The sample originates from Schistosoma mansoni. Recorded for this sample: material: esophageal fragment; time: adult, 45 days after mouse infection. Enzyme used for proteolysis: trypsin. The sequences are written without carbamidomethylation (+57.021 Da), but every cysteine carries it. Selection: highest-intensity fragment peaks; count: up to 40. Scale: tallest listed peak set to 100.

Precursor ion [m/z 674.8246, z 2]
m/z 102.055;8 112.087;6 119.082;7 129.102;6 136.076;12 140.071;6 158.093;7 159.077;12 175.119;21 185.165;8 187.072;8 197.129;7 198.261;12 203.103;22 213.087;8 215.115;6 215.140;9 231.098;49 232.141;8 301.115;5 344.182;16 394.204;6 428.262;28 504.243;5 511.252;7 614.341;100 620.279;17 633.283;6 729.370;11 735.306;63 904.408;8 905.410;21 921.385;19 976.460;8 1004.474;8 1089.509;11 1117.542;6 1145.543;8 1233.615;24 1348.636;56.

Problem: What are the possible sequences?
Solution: DAGGYRDWPVGR, probability 99%

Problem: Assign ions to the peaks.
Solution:
175.119 y1
232.141 y2
428.262 y4
614.341 y5
729.370 y6
1233.615 y11
187.072 b2
301.115 b4
620.279 b6
735.306 b7
921.385 b8
158.093 y1-NH3
215.115 y2-NH3
1145.543 y10-NH3
159.077 a2
1348.636 precursor
197.129 internal PV
112.087 imm R-NH3
136.076 imm Y